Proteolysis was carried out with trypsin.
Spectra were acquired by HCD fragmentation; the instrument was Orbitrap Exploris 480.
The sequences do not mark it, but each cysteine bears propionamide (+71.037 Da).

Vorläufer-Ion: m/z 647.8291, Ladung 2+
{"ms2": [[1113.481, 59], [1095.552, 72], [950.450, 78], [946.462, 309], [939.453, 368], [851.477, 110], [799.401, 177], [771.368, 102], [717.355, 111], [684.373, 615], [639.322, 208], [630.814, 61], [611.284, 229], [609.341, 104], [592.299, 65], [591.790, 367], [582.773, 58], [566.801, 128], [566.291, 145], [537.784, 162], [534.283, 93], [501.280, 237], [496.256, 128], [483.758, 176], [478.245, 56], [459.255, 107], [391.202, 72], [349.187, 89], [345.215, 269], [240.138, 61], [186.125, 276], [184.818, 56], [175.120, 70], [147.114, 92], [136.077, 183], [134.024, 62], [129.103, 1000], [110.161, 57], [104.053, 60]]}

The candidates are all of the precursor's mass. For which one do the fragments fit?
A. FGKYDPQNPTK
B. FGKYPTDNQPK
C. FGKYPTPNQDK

A, that is, FGKYDPQNPTK. A count of matched b and y ions gives 8 for A, 3 for B and 3 for C.

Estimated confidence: 99%
Fragment annotation: 129.103 [y1-H2O]; 136.077 [imm(Y)]; 147.114 [y1]; 345.215 [y3]; 349.187 [internal GKY]; 391.202 [y7-H2O++]; 459.255 [y4]; 478.245 [b4-H2O]; 496.256 [b4]; 611.284 [b5]; 639.322 [p-NH3++]; 684.373 [y6]; 799.401 [y7]; 950.450 [b8]